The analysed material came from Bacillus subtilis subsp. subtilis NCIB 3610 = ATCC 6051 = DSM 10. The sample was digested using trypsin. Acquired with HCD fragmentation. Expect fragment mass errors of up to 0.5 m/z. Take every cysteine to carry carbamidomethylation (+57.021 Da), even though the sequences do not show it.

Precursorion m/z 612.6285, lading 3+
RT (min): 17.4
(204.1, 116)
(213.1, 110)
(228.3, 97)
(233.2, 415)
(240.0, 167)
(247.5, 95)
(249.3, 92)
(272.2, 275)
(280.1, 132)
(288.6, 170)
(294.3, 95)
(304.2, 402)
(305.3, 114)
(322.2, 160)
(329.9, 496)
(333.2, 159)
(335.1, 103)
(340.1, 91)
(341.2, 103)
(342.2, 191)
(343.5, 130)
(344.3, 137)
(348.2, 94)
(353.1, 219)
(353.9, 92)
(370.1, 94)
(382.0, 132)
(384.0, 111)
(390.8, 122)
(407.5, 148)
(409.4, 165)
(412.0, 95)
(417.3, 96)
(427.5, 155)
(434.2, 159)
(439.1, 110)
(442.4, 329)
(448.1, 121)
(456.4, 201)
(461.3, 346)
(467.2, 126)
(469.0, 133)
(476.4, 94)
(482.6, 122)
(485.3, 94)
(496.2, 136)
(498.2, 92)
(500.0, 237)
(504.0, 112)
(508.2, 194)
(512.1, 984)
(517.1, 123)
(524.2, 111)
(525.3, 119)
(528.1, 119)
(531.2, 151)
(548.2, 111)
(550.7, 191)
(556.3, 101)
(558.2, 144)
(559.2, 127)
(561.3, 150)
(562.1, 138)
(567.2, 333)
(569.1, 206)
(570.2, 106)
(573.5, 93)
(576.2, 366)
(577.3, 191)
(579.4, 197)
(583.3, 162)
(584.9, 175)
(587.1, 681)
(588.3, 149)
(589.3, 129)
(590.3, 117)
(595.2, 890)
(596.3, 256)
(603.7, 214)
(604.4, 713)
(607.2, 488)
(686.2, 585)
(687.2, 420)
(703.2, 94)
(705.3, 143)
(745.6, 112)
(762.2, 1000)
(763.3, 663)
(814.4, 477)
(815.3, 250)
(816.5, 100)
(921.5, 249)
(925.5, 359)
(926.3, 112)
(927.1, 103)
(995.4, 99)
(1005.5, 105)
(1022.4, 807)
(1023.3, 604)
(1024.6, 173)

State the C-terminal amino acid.
That is arginine (R).

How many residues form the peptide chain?
Its length is 16 residues.

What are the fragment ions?
294.3 [b5^2] | 340.1 [b3] | 456.4 [b8^2] | 461.3 [y4] | 512.1 [y9^2] | 576.2 [y5] | 587.1 [b5] | 588.3 [b5+i] | 686.2 [b6] | 705.3 [y6 or y12^2] | 762.2 [y7] | 814.4 [b7] | 815.3 [b7+i] | 925.5 [y8] | 926.3 [y8+i] | 1022.4 [y9] | 1023.3 [y9+i]

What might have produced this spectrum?
KPNSCVQPYGEDASKR
Reliability: firm

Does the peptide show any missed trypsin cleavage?
1; cleavage was missed after K15.

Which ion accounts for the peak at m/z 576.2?
The annotation at m/z 576.2 is y5, which stands for the last 5 residues (DASKR), charge 1+.